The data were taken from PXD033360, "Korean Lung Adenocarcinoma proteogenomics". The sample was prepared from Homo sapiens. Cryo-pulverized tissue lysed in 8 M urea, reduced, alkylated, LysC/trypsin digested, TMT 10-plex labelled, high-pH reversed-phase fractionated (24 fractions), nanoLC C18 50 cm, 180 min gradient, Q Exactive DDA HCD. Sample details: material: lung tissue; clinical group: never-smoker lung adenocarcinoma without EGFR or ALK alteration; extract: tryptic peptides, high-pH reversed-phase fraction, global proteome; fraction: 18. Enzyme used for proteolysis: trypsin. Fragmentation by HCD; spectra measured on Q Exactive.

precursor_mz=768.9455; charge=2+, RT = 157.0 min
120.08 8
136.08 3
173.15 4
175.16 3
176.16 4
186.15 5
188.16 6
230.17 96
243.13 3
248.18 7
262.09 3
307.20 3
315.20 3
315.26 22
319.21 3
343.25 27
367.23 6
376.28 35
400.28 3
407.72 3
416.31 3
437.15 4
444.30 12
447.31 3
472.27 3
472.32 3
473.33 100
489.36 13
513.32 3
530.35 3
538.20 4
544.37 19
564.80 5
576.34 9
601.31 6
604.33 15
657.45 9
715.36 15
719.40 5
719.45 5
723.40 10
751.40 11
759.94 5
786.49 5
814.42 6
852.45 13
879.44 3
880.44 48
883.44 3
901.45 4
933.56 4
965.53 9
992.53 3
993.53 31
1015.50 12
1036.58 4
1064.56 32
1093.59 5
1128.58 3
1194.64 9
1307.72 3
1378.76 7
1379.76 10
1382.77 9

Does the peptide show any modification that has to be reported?
Yes. Modification(s): a TMT 6/10/11-plex tag on the N-terminus, carbamidomethylation on C3 and a TMT 6/10/11-plex tag on K9.

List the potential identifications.
(+229.16)-LTC(+57.02)FELAPK(+229.16)
Confidence: firm, 99%

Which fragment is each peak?
376.28 y1 +K(+229.16), 473.33 y2 +P, 544.37 y3 +A, 657.45 y4 +L, 786.49 y5 +E, 933.56 y6 +F, 1093.59 y7 +C(+57.02), 1194.64 y8 +T, 343.25 b1 +(+229.16)-L, 444.30 b2 +T, 604.33 b3 +C(+57.02), 751.40 b4 +F, 880.44 b5 +E, 993.53 b6 +L, 1064.56 b7 +A, 315.26 a1, 416.31 a2, 576.34 a3, 723.40 a4, 852.45 a5, 965.53 a6, 1036.58 a7, 759.94 prec-H2O 2+, 243.13 internal-EL, 262.09 internal-TC(+57.02), 437.15 internal-C(+57.02)FE, 538.20 internal-TC(+57.02)FE, 120.08 immonium F, 230.17 cleaved tag

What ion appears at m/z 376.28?
That's y1 at m/z 376.28, in other words the last residue (K), charge 1+.